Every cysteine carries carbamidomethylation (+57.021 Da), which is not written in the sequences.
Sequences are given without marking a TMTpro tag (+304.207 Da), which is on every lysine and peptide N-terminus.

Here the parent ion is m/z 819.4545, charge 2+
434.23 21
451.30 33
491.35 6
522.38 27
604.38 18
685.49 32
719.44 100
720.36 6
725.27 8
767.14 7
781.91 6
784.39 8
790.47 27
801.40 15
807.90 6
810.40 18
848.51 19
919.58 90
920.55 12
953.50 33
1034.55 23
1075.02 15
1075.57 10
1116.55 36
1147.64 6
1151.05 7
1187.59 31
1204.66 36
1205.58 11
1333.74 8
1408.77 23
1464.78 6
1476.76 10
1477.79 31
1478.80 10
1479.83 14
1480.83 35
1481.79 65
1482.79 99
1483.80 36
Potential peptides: {"EGLDAYYAK": "firm, 99%"}
Molecular formula: C63[13C]14H118N12[15N]4O22
Calculated monoisotopic mass: 1636.8958 Da
Mass error: -0.8 ppm
Intensity explained: 58%
Bonds covered: 8 of 8
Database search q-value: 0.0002
Order not shown by the fragments: none
Peaks accounted for: 719.44 [b(4)] | 919.58 [y(5)] | 1116.55 [b(7)] | 1204.66 [y(8)] | 953.50 [b(6)] | 451.30 [y(1)] | 685.49 [y(3)] | 1187.59 [b(8)] | 790.47 [b(5)] | 522.38 [y(2)] | 1034.55 [y(6)] | 434.23 [b(1)] | 848.51 [y(4)] | 810.40 [prec-H2O 2+] | 604.38 [b(3)] | 920.55 [y(5) isotope] | 1205.58 [y(8) isotope] | 1147.64 [y(7)] | 720.36 [b(4) isotope] | 491.35 [b(2)]

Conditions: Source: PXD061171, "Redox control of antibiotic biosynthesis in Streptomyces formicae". The sample was sourced from Streptomyces formicae. Sample conditions: material: whole-cell biomass; medium: SFM agar; time: 5 days growth. The protease here was trypsin. For these measurements the instrument was Orbitrap Eclipse and fragmentation was done by CID. Fragment tolerance: 0.5 m/z.